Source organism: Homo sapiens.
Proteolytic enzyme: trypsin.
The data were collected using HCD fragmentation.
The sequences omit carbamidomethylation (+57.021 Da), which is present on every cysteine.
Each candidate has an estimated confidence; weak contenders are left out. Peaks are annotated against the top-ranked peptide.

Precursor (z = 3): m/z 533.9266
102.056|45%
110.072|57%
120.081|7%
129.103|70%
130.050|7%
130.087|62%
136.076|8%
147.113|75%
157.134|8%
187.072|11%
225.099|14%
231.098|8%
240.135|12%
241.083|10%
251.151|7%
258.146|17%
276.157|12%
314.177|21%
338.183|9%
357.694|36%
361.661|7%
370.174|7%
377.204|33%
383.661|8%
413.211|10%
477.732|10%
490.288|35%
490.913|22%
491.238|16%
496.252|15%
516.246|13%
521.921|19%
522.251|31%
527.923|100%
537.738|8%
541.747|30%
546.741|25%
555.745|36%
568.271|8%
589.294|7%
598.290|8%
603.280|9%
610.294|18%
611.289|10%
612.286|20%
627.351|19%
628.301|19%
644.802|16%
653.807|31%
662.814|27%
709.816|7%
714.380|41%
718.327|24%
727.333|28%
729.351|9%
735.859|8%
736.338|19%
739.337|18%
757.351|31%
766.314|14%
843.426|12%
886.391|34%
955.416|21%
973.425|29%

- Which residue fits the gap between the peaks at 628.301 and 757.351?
  Observed difference: 129.050. Matching residue: glutamate (E). Residue mass: 129.043.

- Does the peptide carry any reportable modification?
  No modification to report.

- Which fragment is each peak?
  147.113 (y1) | 276.157 (y2) | 377.204 (y3) | 490.288 (y4) | 627.351 (y5) | 314.177 (y5++) | 714.380 (y6) | 357.694 (y6++) | 843.426 (y7) | 735.859 (y12++) | 490.913 (y12+++) | 628.301 (b5) | 757.351 (b6) | 886.391 (b7) | 973.425 (b8) | 555.745 (b9++) | 612.286 (b10++) | 662.814 (b11++) | 727.333 (b12++) | 129.103 (y1-H2O) | 130.087 (y1-NH3) | 258.146 (y2-H2O) | 413.211 (y7-H2O++) | 477.732 (y8-H2O++) | 241.083 (b2-H2O) | 496.252 (b4-H2O) | 610.294 (b5-H2O) | 739.337 (b6-H2O) | 370.174 (b6-H2O++) | 955.416 (b8-H2O) | 546.741 (b9-H2O++) | 603.280 (b10-H2O++) | 653.807 (b11-H2O++) | 718.327 (b12-H2O++) | 102.056 (a1) | 231.098 (a2) | 729.351 (a6) | 527.923 (precursor-H2O+++) | 225.099 (int(SH)) | 251.151 (int(HL)) | 338.183 (int(SHL)) | 110.072 (imm(H))

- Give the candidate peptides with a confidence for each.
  {"EERVNEESHLTEK": 0.99}